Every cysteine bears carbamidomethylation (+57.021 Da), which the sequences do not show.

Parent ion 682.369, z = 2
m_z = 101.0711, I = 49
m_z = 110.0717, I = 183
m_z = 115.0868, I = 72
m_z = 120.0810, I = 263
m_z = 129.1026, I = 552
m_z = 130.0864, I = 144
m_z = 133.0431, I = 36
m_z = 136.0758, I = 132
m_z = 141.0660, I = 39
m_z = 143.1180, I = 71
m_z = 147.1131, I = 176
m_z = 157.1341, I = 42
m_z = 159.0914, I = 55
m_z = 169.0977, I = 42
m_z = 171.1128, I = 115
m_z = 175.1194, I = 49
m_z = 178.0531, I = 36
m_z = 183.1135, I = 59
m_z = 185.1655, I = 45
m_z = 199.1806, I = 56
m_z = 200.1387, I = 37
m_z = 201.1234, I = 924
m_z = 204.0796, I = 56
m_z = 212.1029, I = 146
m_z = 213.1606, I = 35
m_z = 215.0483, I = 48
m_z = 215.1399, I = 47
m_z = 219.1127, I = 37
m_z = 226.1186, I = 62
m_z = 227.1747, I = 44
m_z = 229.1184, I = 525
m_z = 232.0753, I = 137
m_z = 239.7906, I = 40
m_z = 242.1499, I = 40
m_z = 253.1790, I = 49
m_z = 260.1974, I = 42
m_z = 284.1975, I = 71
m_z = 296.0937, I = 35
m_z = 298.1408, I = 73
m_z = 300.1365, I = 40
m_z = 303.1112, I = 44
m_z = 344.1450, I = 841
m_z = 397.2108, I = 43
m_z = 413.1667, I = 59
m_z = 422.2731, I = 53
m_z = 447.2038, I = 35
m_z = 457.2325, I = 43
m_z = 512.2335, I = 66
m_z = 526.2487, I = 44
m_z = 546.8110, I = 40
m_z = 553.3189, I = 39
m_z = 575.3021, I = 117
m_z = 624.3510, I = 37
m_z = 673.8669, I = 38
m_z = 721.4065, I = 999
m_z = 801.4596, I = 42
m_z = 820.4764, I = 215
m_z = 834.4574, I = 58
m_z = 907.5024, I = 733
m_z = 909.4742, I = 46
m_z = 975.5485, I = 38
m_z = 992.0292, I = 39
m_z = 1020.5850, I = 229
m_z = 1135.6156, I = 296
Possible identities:
1) DLDLSVPAMFKK	99%
Modified residues: none; Chemical formula: C62H102N14O18S; Backbone bonds with an ion: 9 of 11; Observed mass: 1362.723 Da; Order not shown by the fragments: D1-L2, F10-K11
Interpreted peaks: [(147.1131, "y1"), (422.2731, "y3"), (553.3189, "y4"), (624.3510, "y5"), (721.4065, "y6"), (820.4764, "y7"), (907.5024, "y8"), (1020.5850, "y9"), (1135.6156, "y10"), (229.1184, "b2"), (344.1450, "b3"), (457.2325, "b4"), (129.1026, "y1-H2O"), (130.0864, "y1-NH3"), (526.2487, "b5-H2O"), (201.1234, "a2"), (673.8669, "prec-NH3 2+"), (169.0977, "int(PA)"), (300.1365, "int(PAM)"), (447.2038, "int(PAMF)"), (575.3021, "int(PAMFK)"), (120.0810, "imm F")]

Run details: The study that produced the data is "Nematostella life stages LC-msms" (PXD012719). Organism: Nematostella vectensis. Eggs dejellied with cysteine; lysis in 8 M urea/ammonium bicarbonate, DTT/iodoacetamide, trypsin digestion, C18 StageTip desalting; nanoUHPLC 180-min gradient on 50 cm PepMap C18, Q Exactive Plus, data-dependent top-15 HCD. The digestion used trypsin. Charge deconvolution was applied to those fragments whose charge was readable.